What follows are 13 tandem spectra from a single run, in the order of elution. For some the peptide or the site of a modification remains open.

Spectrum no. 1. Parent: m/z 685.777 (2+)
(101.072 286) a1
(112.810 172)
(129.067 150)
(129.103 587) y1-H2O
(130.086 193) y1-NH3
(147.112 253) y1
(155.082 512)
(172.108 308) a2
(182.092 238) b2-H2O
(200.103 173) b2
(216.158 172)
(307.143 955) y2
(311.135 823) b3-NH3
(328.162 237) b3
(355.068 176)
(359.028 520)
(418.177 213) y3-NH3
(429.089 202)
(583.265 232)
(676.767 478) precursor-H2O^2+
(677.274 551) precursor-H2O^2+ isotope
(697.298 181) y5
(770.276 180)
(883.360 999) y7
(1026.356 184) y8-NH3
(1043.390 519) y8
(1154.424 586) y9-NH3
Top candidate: QAQC(+57.02)GQ(+0.98)DFQC(+57.02)K
Certainty: likely, 65%
Other possibilities: QAQC(+57.02)GQDFQ(+0.98)C(+57.02)K [unlikely, 35%]
The fragments leave the site open.
From protein: Complement component C8 alpha chain (C8A, P07357); Residues: 93-103

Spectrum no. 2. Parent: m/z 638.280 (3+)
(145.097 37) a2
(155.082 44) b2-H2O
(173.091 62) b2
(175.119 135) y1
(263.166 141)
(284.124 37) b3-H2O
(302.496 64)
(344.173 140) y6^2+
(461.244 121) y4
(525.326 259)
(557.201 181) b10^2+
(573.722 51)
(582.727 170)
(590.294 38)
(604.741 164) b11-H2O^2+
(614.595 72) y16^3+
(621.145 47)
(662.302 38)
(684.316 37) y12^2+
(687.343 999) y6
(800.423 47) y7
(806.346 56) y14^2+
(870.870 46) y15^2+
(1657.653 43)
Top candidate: ATEDEGSEQKIPEATNR + a potassium ion in place of a proton (+37.956 Da) (site open)
Certainty: probable, 90%
From protein: Antithrombin-III (SERPINC1, P01008); Residues: 62-78

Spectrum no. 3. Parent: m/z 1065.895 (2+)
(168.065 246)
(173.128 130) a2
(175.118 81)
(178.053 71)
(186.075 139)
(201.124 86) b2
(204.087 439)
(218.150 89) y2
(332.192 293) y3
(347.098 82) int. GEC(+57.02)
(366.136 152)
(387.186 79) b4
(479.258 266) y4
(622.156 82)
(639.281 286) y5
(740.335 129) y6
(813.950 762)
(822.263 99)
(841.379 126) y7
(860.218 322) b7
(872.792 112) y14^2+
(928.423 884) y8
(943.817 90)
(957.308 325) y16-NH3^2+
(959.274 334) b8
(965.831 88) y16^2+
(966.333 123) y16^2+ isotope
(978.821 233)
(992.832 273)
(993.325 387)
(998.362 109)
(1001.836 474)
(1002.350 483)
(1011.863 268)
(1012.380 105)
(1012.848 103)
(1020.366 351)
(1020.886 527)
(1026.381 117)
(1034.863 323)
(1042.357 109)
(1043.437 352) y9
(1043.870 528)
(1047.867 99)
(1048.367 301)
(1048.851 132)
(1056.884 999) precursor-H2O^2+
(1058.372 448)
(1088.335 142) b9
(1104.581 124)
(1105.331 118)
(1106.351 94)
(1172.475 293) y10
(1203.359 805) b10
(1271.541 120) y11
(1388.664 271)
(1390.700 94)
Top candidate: SLGEC(+57.02)C(+57.02)DVEDSTTC(+57.02)FNAK + a potassium ion in place of a proton (+37.956 Da) (site open)
Certainty: probable, 90%
From protein: Vitamin D-binding protein (GC, P02774); Residues: 371-388

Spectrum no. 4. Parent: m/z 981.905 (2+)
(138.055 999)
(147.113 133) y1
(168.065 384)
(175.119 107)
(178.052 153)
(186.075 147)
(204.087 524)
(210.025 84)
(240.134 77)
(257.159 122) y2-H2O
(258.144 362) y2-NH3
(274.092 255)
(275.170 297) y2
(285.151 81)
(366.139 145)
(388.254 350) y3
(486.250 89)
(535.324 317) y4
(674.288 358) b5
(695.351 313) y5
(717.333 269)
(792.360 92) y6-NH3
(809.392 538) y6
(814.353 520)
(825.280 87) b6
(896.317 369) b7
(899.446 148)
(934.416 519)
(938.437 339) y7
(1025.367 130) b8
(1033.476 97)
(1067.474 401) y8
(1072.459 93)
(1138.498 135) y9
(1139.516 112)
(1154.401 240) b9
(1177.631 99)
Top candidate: DELC(+57.02)RC(+47.98)AEENC(+57.02)FIQK
Certainty: probable, 85%
Other possibilities: something unlisted [unlikely, 15%]
Calculated mass: 1961.7917 Da; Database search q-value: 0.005; From protein: Complement C3 (C3, P01024); Residues: 1508-1522; Order taken from the database: D1-R5

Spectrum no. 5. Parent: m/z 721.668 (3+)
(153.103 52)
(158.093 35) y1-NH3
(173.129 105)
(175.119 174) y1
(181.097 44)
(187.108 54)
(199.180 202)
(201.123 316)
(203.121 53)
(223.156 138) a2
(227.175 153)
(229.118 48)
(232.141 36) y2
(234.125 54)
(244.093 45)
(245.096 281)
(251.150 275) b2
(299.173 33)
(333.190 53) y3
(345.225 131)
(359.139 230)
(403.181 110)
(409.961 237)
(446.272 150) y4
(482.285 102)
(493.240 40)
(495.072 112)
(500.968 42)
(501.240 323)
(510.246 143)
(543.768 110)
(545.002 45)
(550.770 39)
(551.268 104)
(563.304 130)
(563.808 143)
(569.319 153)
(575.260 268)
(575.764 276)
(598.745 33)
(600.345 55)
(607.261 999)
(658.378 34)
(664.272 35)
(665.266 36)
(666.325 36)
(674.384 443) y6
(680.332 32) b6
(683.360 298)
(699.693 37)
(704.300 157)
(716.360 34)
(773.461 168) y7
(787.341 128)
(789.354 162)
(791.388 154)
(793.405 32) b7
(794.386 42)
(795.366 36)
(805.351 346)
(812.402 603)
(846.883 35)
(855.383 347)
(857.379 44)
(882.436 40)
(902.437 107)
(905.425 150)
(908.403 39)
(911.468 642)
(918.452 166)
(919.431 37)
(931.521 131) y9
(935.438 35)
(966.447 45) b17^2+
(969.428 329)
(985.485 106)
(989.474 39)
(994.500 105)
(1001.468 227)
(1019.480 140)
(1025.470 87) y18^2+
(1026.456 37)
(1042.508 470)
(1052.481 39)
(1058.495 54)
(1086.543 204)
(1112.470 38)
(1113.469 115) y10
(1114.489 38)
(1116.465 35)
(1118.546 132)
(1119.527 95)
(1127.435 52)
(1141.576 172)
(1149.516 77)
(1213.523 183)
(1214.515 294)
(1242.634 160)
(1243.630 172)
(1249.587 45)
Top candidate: LHTEAQIQEEGTVVELTGR with an iron(III) ion in place of three protons (+52.911 Da) (unlocalised)
Certainty: possible, 40%
Other possibilities: something unlisted [possible, 60%]

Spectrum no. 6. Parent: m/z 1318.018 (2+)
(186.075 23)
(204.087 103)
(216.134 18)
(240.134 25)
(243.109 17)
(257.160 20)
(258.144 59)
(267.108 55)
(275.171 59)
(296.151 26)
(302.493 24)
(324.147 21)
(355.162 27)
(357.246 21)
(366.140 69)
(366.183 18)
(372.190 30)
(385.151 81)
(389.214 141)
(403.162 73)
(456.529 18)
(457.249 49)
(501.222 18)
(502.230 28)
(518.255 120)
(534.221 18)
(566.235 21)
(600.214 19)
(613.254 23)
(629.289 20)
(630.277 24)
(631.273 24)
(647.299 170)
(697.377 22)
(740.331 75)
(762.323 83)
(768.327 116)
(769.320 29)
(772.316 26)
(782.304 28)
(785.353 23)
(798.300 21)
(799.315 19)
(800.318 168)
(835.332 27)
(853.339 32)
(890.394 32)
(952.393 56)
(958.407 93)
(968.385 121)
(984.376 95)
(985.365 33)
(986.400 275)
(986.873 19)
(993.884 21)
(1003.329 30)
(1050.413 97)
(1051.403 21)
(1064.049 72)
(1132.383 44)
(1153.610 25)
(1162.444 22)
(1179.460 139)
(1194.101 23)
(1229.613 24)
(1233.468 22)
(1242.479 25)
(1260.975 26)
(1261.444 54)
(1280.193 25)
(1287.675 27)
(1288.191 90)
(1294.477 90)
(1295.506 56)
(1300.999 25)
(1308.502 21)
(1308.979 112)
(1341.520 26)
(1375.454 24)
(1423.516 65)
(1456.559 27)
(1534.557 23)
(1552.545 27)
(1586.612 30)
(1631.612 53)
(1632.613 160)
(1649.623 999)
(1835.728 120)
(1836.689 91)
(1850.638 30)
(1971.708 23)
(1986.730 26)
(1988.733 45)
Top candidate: unassigned

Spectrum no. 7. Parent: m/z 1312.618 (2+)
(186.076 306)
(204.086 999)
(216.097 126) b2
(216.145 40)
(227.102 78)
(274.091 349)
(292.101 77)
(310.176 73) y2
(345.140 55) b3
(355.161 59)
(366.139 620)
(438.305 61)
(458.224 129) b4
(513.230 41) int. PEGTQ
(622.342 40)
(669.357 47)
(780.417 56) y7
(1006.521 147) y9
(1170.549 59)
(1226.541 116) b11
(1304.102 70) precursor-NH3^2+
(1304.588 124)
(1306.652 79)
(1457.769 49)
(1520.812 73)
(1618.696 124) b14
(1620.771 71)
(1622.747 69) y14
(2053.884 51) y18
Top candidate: NTEILTGSWSDQTYPEGTQAIYK, carrying a sodium ion in place of a proton (+21.982 Da) at an undetermined site
Certainty: possible, 40%
Other possibilities: something unlisted [possible, 60%]

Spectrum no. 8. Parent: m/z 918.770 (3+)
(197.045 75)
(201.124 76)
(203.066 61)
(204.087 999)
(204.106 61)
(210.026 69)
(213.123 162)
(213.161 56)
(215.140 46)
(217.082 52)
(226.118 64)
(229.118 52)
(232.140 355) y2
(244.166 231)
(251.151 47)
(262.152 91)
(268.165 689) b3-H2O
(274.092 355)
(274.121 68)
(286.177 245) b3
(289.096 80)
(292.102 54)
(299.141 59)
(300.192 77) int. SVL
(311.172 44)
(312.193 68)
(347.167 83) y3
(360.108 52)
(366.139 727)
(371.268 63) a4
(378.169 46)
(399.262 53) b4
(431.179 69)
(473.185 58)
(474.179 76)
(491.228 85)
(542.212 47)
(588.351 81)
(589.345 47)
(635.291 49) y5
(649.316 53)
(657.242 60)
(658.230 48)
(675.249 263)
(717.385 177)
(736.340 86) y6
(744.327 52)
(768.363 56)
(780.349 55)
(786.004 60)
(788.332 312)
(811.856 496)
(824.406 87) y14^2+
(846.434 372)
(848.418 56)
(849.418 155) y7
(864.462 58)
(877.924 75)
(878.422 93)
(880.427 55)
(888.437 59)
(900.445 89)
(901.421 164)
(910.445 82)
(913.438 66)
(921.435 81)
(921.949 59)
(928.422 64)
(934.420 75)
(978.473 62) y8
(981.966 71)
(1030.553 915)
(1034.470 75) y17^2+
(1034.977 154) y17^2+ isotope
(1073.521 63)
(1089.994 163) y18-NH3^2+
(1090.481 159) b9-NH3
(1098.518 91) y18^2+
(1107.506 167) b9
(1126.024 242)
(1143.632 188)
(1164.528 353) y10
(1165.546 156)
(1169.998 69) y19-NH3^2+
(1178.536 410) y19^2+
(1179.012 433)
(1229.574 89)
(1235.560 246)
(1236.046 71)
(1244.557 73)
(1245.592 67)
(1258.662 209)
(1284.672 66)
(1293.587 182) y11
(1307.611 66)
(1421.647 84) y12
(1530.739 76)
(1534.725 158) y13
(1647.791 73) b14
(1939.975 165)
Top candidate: VSVLC(+57.02)QE(+14.02)NYLIQEGEEITC(+57.02)KDGR
Certainty: probable, 85%
Other possibilities: something unlisted [unlikely, 15%]
Calculated mass: 2753.3000 Da; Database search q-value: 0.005; From protein: Complement factor H (CFH, P08603); Residues: 835-857; Order taken from the database: V1-V3, E7-Y9, C19-K20, G22-R23

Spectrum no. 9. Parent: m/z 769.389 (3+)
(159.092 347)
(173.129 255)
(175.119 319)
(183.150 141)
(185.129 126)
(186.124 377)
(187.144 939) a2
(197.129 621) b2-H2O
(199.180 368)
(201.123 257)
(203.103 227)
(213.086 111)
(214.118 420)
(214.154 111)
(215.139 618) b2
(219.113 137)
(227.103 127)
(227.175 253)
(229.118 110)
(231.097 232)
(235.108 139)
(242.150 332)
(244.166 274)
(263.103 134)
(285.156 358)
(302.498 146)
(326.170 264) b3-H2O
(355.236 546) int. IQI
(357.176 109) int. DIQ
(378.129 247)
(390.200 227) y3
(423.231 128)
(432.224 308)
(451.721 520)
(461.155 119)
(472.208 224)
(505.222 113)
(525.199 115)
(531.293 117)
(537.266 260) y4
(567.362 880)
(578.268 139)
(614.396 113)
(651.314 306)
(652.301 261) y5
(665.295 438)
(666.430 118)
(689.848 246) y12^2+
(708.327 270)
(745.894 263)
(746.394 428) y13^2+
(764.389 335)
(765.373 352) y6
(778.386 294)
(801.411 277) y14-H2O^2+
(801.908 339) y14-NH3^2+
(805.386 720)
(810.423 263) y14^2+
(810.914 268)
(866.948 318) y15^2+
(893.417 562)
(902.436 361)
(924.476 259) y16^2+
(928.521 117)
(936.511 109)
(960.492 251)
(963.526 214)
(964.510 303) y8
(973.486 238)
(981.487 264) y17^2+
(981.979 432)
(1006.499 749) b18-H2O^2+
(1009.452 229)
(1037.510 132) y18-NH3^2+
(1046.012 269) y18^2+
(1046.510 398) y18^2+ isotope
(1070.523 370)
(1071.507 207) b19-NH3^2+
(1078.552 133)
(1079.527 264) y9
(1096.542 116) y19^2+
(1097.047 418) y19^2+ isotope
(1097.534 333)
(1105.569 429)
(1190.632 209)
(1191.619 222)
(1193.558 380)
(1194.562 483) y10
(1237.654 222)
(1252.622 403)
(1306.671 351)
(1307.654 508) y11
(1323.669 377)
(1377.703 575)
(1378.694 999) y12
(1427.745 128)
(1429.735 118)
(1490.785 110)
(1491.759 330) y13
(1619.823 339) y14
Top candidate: ITENDIQIALDDAKIN(+0.98)FNEK with an M+1 precursor
Certainty: likely, 75%
Other possibilities: ITEN(+0.98)DIQIALDDAKIN(+0.98)FNEK [unlikely, 15%]
A deamidated peptide is hard to tell from a heavier isotope of the unmodified one.
From protein: Apolipoprotein B-100 (APOB, P04114); Residues: 2151-2170

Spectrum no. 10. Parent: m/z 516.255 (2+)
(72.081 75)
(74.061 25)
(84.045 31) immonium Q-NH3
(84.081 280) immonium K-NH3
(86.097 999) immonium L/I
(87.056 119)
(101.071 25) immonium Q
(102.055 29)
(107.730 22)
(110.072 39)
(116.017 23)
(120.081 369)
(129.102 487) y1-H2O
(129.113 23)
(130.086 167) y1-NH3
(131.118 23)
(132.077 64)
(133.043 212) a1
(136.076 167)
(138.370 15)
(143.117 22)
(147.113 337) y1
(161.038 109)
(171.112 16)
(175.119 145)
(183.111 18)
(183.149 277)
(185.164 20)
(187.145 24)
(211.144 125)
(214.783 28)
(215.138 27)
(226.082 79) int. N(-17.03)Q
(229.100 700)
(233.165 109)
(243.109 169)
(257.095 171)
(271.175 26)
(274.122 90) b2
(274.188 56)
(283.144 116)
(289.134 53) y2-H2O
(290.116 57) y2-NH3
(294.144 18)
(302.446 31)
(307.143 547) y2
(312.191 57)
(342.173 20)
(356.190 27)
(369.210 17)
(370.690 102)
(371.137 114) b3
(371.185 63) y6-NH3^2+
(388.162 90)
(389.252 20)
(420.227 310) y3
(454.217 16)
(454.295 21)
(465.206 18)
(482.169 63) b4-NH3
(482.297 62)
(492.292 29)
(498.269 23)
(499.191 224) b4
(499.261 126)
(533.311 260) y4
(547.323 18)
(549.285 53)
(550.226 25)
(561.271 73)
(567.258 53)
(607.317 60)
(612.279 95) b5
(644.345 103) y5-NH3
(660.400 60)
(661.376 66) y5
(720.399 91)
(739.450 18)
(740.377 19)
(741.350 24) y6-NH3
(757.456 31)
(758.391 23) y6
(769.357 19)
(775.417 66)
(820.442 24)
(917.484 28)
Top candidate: C(+57.02)IN(-17.03)QLLC(+57.02)K
Certainty: possible, 55%
Other possibilities: C(+57.02)INQ(-17.03)LLC(+57.02)K [unlikely, 20%]; something unlisted [unlikely, 25%]
The fragments leave the site open.

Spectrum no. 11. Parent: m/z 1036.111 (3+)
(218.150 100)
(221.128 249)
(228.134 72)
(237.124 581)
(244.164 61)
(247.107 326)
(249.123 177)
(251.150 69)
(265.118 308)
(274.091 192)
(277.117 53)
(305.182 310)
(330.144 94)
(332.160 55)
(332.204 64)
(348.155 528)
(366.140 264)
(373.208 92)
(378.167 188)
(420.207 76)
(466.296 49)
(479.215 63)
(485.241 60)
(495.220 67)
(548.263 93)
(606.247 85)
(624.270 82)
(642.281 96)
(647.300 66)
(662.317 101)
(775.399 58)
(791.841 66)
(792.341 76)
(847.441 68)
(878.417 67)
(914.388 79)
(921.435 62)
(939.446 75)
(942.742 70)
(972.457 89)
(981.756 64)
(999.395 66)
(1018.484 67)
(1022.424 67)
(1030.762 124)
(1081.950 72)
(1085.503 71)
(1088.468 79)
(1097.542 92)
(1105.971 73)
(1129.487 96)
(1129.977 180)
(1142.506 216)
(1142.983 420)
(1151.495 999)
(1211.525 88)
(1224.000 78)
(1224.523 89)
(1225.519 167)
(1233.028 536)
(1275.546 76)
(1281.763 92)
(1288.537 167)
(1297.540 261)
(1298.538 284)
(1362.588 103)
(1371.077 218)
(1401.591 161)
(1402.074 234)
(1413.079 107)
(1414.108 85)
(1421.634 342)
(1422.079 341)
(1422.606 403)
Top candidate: not identified

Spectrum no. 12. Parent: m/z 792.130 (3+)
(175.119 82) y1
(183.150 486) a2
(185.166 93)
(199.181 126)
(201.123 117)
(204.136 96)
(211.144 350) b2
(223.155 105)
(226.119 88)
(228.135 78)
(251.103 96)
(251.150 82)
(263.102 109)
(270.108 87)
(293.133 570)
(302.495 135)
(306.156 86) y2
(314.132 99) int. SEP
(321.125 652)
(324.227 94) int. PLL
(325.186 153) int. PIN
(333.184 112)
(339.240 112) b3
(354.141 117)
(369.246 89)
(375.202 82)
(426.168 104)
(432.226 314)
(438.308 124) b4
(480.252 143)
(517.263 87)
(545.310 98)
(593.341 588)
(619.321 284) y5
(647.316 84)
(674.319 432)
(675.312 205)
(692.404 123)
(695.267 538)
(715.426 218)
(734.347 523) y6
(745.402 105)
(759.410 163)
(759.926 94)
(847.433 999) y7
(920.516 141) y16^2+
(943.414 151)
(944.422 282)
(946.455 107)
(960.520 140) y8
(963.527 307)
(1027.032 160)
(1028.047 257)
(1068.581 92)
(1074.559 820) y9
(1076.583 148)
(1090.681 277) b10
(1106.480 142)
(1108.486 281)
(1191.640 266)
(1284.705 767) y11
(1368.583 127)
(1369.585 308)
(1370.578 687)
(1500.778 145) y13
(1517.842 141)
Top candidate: PIKVPLLLSEPINIIDALEMR
Certainty: confident, 99%
Calculated mass: 2373.3705 Da; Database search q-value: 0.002; From protein: Apolipoprotein B-100 (APOB, P04114); Residues: 2023-2043; Order taken from the database: P1-I2, S9-E10, P11-I12, A17-E19

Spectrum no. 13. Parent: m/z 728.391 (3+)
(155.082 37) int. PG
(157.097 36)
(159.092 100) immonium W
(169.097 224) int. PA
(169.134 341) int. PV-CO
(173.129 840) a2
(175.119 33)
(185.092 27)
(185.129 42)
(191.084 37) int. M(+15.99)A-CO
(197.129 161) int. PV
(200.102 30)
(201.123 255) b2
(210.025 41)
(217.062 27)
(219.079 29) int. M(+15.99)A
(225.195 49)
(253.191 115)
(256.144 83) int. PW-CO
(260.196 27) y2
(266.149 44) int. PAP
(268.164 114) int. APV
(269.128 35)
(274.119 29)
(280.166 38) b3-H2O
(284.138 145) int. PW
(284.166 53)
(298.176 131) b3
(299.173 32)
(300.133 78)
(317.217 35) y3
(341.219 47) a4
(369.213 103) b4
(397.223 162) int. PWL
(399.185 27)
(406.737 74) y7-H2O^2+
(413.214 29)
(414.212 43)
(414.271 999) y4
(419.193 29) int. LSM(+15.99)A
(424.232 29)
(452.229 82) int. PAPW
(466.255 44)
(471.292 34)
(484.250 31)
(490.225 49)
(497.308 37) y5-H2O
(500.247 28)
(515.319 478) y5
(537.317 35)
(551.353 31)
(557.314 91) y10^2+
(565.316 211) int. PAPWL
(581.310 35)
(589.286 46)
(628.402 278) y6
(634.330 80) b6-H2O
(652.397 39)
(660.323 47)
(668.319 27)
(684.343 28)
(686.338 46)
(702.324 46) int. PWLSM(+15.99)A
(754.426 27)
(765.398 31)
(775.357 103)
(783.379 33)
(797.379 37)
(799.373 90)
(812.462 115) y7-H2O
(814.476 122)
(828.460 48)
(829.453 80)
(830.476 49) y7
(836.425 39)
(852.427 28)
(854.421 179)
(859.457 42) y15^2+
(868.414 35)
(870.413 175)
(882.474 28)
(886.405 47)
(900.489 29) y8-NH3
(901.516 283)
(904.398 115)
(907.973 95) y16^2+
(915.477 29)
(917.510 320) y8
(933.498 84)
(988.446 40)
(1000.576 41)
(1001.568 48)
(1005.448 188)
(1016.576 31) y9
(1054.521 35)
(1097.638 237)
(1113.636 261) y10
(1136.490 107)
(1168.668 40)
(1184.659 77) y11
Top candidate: SLPAPWLSM(+15.99)APVSW(+15.99)ITPGLK
Certainty: likely, 70%
Other possibilities: something unlisted [unlikely, 30%]

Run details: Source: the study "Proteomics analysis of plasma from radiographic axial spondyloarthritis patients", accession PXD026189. The sample analysed here came from Homo sapiens. Sample details: material: depleted plasma; time: baseline; treatment: none (pre-treatment); clinical group: axial spondyloarthritis, responder. For digestion, trypsin was used. Instrument of acquisition: Q Exactive HF.